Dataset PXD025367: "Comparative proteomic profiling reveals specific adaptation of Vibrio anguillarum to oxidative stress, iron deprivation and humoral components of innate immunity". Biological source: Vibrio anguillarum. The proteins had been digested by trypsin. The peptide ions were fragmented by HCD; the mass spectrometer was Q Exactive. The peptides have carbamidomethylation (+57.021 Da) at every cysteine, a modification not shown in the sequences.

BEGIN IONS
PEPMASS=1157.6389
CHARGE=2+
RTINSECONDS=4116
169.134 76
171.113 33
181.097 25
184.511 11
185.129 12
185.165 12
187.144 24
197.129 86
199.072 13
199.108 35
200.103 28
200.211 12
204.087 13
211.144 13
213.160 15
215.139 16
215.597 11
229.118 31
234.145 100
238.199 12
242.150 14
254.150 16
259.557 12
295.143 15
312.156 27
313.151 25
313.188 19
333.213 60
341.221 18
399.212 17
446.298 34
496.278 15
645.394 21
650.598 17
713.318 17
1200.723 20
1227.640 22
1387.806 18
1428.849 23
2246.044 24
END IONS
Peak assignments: 234.145 -> y2 +SK | 333.213 -> y3 +V | 446.298 -> y4 +L | 645.394 -> y6 +AQ | 1200.723 -> y11 | 197.129 -> b2 +VP | 496.278 -> b5 +TPT | 1227.640 -> b11 | 169.134 -> a2 | 171.113 -> internal PT-28 | 181.097 -> internal PT-18 | 185.129 -> internal IA | 185.165 -> internal LV-28 | 187.144 -> internal TI-28 | 199.108 -> internal PT | 200.103 -> internal AQ | 213.160 -> internal LV | 215.139 -> internal TI | 229.118 -> internal VE | 242.150 -> internal QL | 295.143 -> internal PTN-18 | 313.151 -> internal PTN | 313.188 -> internal IAQ | 341.221 -> internal NLL
Match: VPTPTNNYNLLVETIAQLVSK
Reliability: fairly high, 90%
Modified residues: none
Elemental formula: C104H172N26O33
Calculated mass: 2313.2580 Da
Precursor error: +2.3 ppm
Bonds covered: 8 of 20
Protein's organism: Vibrio anguillarum
Neutral mass: 2313.263 Da
Order not shown by the fragments: V1-P2, T3-T5, N6-L10, V12-I15, A16-Q17, S20-K21